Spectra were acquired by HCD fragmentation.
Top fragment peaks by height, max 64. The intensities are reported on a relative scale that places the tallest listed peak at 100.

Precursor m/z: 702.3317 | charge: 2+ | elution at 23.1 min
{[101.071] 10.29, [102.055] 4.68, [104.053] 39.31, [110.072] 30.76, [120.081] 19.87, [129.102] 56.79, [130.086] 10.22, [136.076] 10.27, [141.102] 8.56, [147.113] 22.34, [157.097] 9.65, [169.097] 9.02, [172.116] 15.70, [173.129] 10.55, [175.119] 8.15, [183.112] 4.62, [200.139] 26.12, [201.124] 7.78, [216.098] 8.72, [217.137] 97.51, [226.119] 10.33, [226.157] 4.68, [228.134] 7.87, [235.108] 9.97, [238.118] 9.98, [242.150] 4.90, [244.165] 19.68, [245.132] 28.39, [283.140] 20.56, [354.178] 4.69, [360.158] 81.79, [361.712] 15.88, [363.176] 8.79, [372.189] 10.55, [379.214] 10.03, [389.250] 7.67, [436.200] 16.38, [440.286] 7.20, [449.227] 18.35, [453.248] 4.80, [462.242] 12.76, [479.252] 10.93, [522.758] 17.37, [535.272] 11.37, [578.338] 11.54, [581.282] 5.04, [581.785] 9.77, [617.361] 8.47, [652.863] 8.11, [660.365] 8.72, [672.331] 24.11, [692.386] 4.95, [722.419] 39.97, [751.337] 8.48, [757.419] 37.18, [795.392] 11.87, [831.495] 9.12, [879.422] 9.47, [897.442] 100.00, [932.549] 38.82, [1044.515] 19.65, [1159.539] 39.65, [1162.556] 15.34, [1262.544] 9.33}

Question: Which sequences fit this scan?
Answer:
#1 MLDFPQHVSSDK (secure)

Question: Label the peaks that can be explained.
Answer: 147.113 = y1 | 436.200 = y4 | 535.272 = y5 | 672.331 = y6 | 897.442 = y8 | 449.227 = y8++ | 1044.515 = y9 | 522.758 = y9++ | 1159.539 = y10 | 245.132 = b2 | 360.158 = b3 | 129.102 = y1-H2O | 130.086 = y1-NH3 | 217.137 = a2 | 226.119 = PQ internal | 363.176 = PQH internal | 462.242 = PQHV internal | 101.071 = Imm-Q | 104.053 = Imm-M | 110.072 = Imm-H | 120.081 = Imm-F

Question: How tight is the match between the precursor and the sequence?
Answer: Since the calculated m/z is 702.3348, the error works out to -4.5 ppm.

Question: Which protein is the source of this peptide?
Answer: Neurolysin, mitochondrial (NLN, Q9BYT8), residues 105 to 116.